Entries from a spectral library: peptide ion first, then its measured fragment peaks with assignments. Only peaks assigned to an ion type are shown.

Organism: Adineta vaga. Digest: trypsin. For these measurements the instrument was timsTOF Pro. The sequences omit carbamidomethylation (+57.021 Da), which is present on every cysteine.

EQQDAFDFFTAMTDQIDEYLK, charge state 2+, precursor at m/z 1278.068
<pre>
260.197 [57] = y2
368.162 [32] = b3-H2O
386.167 [28] = b3
483.186 [100] = b4-H2O
552.304 [61] = y4
554.221 [76] = b5-H2O
555.207 [27] = b5-NH3
572.235 [77] = b5
667.328 [83] = y5
701.287 [59] = b6-H2O
719.301 [87] = b6
780.416 [30] = y6
816.314 [32] = b7-H2O
834.328 [33] = b7
908.461 [37] = y7
953.398 [16] = a8
963.372 [29] = b8-H2O
981.396 [45] = b8
1023.497 [58] = y8
1110.457 [21] = b9-H2O
1124.549 [88] = y9
1211.497 [20] = b10-H2O
1255.583 [56] = y10
1269.568 [23] = p-NH3(2+)
1270.066 [43] = p-NH3(2+) 13C
1326.630 [30] = y11
1427.678 [52] = y12
</pre>
Est. probability: 99%

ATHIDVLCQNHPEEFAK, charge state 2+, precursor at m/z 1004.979
<pre>
310.152 [16] = b3
395.241 [7] = a4
423.238 [14] = b4
478.204 [7] = int. NHPE
538.261 [54] = b5
637.330 [46] = b6
720.354 [100] = y6
722.419 [8] = a7
750.417 [31] = b7
822.884 [16] = b14(2+)
850.412 [7] = y14(2+)
857.422 [13] = y7
896.416 [31] = b15(2+)
909.924 [8] = y15-H2O(2+)
910.422 [11] = y15-NH3(2+)
918.930 [13] = y15(2+)
931.941 [10] = b16(2+)
995.985 [25] = p-H2O(2+)
1038.496 [8] = b9
1259.533 [12] = y10
1289.605 [11] = b11
</pre>
Est. probability: 99%

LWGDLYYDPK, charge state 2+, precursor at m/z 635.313
<pre>
244.167 [14] = y2
272.177 [18] = a2
277.157 [4] = int. LY
286.140 [8] = int. GDL
300.173 [3] = b2
359.138 [12] = int. WGD
359.193 [9] = y3
392.180 [6] = int. DLY
442.163 [6] = int. YYD
449.204 [18] = int. GDLY
454.216 [5] = b4-H2O
522.256 [34] = y4
555.246 [5] = int. DLYY
570.258 [9] = y9-NH3(2+)
578.767 [8] = y9(2+)
685.321 [27] = y5
798.396 [18] = y6
913.428 [17] = y7
970.454 [100] = y8
1026.460 [4] = b8
1156.535 [24] = y9
</pre>
Est. probability: 99%